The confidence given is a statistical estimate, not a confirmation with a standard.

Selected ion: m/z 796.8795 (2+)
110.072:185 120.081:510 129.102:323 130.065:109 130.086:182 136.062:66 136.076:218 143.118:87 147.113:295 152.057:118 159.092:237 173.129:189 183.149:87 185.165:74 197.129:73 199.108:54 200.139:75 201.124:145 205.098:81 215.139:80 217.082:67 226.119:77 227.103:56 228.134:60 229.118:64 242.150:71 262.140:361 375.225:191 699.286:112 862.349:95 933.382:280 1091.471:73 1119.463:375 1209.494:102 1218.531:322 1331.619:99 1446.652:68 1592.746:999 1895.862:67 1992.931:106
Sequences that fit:
* E[Carbamidomethyl]KYDTDFYVLDK: 10%
* EK[Carbamidomethyl]YDTDFYVLDK: 5%
* [Carbamidomethyl]-EKYDTDFYVLDK: 5%
* EKYDTD[Carbamidomethyl]FYVLDK: 5%
Precursor neutral mass: 1591.744 Da
Ions assigned, assuming the first: y1 at 147.113, y2 at 262.140, y3 at 375.225, b8 at 1119.463, b9 at 1218.531, b10 at 1331.619, b11 at 1446.652, y1-H2O at 129.102, y1-NH3 at 130.086, a8 at 1091.471, p at 1592.746, imm(F) at 120.081, imm(Y) at 136.076

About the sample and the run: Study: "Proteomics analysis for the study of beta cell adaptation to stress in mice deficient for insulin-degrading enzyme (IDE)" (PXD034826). The sample material stems from Mus musculus. Recorded for this sample: strain: NOD; material: pancreatic islets. The protein sample was treated with trypsin for digestion. The instrument was timsTOF. Where isotope peaks gave a fragment's charge, it was converted to its singly charged m/z.